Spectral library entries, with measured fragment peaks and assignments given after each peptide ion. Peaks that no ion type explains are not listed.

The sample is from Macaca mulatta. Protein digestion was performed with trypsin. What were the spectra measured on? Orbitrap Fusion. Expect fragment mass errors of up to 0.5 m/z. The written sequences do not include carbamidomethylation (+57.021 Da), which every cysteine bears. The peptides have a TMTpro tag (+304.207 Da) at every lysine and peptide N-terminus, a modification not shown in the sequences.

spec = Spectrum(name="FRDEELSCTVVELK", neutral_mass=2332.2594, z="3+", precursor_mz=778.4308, peaks={
    885.40: (1000, "b12^2"),
    564.41: (828, "y2"),
    820.92: (765, "b11^2"),
    792.53: (752, "y4"),
    693.42: (659, "y3"),
    451.29: (638, "y1"),
    721.83: (452, "b9^2"),
    942.45: (295, "b13^2"),
    771.41: (247, "b10^2"),
    793.50: (246, "y4+i"),
    565.41: (229, "y2+i"),
    1239.62: (134, "y8"),
    694.44: (123, "y3+i"),
    675.40: (103, "y3-H2O")
})
Chance of being right: 0.99

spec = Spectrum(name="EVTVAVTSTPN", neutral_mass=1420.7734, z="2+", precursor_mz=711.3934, peaks={
    1192.70: (1000, "b9"),
    1193.74: (295, "b9+i"),
    1174.78: (279, "b9-H2O"),
    903.63: (250, "b6"),
    702.41: (206, "precursor-H2O^2"),
    230.13: (179, "y2"),
    519.23: (174, "y5"),
    1004.66: (81, "b7"),
    1091.64: (71, "b8"),
    904.60: (60, "b6+i"),
    1175.80: (46, "b9-H2O+i"),
    618.39: (35, "y6"),
    733.52: (32, "b4"),
    689.36: (31, "y7"),
    331.14: (31, "y3"),
    804.58: (21, "b5"),
    734.40: (11, "b4+i"),
    1005.57: (11, "b7+i"),
    1092.68: (10, "b8+i")
})
Chance of being right: 0.99

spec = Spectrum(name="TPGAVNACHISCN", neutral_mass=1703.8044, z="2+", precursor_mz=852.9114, peaks={
    663.40: (1000, "b10^2"),
    606.86: (942, "b9^2"),
    1299.71: (566, "y12"),
    706.90: (434, "b11^2"),
    1075.69: (377, "b8"),
    406.26: (304, "b1"),
    786.93: (269, "b12^2"),
    630.32: (187, "y5"),
    1300.71: (185, "y12+i"),
    592.83: (180, "y11-H2O^2"),
    730.45: (179, "b5"),
    915.59: (173, "b7"),
    1282.57: (144, "y12-NH3"),
    975.44: (132, "y8"),
    843.95: (129, "precursor-H2O^2"),
    790.37: (127, "y6"),
    1212.73: (105, "b9"),
    1076.69: (74, "b8+i"),
    1074.56: (70, "y9"),
    1325.81: (51, "b10"),
    861.32: (48, "y7"),
    1283.61: (43, "y12-NH3+i"),
    916.60: (42, "b7+i"),
    407.20: (38, "b1+i"),
    493.28: (37, "y4"),
    731.53: (36, "b5+i")
})
Chance of being right: 0.99